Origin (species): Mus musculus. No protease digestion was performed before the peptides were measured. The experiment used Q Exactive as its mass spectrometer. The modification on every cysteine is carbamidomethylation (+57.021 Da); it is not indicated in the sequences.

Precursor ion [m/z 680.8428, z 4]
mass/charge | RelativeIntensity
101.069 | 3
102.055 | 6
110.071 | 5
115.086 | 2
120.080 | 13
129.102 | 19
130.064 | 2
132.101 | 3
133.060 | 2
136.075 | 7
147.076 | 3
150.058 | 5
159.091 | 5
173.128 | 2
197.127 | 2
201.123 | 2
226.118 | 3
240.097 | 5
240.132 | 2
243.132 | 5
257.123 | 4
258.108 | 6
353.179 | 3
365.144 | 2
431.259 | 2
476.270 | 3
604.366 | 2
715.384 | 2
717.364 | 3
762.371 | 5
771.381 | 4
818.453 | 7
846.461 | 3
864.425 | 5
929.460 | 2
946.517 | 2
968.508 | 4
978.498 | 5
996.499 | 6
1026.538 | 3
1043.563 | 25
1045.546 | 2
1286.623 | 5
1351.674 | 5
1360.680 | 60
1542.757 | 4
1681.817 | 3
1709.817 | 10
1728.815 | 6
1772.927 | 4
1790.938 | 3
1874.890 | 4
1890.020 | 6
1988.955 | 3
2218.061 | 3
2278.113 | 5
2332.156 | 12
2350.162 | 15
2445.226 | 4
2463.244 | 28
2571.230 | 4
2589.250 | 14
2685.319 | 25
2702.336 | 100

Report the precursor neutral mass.
That works out to 2719.342 Da: (m/z − 1.00728) × 4.

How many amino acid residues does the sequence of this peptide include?
Peptide length = 22 residues.

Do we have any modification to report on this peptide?
No.

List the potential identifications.
EQLAEKNRKDAEEWFNQKSKEL (0.90)

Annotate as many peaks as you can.
m/z 132.10: y1
m/z 476.27: y4
m/z 604.37: y5
m/z 846.46: y7
m/z 717.36: y17+++
m/z 2350.16: y19
m/z 2463.24: y20
m/z 258.11: b2
m/z 771.38: b13++
m/z 864.43: b14++
m/z 1874.89: b15
m/z 1988.96: b16
m/z 2332.16: b19
m/z 2589.25: b21
m/z 243.13: y2-H2O
m/z 715.38: y6-NH3
m/z 2445.23: y20-H2O
m/z 240.10: b2-H2O
m/z 353.18: b3-H2O
m/z 762.37: b13-H2O++
m/z 1709.82: b14-H2O
m/z 2571.23: b21-H2O
m/z 1286.62: b21-NH3++
m/z 102.06: a1
m/z 1360.68: p++
m/z 101.07: imm Q
m/z 120.08: imm F
m/z 159.09: imm W

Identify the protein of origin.
Keratin, type I cytoskeletal 10 (Krt10, P02535), residues 324 to 345.

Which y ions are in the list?
y1, y4, y5, y7, y17, y19 and y20.